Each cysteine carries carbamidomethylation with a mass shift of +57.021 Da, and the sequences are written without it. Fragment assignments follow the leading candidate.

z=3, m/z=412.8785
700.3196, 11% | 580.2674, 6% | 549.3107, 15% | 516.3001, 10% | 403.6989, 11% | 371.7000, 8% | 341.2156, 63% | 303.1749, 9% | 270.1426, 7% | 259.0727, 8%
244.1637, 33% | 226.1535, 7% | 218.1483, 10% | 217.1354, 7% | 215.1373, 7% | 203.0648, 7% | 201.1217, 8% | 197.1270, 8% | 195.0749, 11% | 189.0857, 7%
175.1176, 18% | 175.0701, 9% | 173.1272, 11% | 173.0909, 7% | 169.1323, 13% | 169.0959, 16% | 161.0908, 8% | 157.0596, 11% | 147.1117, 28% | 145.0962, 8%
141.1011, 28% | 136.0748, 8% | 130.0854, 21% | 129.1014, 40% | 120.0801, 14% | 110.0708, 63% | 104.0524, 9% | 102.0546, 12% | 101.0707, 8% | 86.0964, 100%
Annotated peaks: [(86.0964, "immonium L/I"), (110.0708, "immonium H"), (129.1014, "y_1-H2O"), (130.0854, "y_1-NH3"), (141.1011, "a_2"), (145.0962, "AT-CO internal"), (147.1117, "y_1"), (157.0596, "SS-H2O internal"), (161.0908, "TS-CO internal"), (169.0959, "b_2"), (173.0909, "AT internal"), (173.1272, "SL-CO internal"), (175.0701, "SS internal"), (189.0857, "TS internal"), (201.1217, "SL internal"), (203.0648, "SD internal"), (226.1535, "y_2-H2O"), (244.1637, "y_2"), (270.1426, "b_3"), (341.2156, "y_3")]
Top candidate: PATSDSSLHPPK
Conf.: likely
Close rivals: none close
Measured neutral mass: 1235.614 Da

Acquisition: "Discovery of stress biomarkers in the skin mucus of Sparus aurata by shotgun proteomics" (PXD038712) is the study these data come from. The origin of the sample is Sparus aurata. Conditions of this sample: material: skin mucus; treatment: hypoxia. The sample was digested using trypsin. The measurements were made on Q Exactive.